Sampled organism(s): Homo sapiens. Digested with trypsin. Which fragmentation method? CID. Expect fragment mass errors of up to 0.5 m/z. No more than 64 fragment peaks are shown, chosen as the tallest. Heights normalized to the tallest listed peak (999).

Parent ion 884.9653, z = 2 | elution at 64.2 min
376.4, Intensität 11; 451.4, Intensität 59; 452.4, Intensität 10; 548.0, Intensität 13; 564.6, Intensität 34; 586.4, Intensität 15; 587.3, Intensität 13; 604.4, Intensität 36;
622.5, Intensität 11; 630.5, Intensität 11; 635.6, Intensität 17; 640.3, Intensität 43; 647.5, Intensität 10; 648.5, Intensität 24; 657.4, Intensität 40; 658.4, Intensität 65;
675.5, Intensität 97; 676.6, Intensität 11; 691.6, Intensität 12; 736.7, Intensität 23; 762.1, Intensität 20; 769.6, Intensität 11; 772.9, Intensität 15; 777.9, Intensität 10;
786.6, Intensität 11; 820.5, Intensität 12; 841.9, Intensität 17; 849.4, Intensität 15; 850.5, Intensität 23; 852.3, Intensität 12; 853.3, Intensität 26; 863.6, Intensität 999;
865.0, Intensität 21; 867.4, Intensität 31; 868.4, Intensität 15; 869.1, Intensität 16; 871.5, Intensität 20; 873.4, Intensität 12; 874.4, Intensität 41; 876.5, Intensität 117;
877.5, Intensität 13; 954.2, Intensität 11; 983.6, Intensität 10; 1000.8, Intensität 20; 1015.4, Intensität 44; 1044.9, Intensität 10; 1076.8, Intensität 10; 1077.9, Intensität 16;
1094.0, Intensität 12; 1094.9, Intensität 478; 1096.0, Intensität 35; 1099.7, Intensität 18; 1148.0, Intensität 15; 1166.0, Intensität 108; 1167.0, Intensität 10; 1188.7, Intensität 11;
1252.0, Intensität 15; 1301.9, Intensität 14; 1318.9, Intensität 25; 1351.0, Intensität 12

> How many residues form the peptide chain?
13 residues long.

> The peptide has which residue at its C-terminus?
Lysine [K].

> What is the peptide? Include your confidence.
{"SC(cam)ENLAPFNTALK(tmtpro)": "near certain, 99%"}

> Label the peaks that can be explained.
451.4: y1
564.6: y2
736.7: y4
850.5: y5
1094.9: y7
1166.0: y8
640.3: y9++
604.4: b5
675.5: b6
1318.9: b12
657.4: b6-H2O
658.4: b6-NH3
1015.4: b9-H2O
452.4: y1 isotope
676.6: b6 isotope
1096.0: y7 isotope
1167.0: y8 isotope

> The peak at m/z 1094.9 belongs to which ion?
The signal at m/z 1094.9 corresponds to y7, namely the last 7 residues (PFNTALK), charge 1+.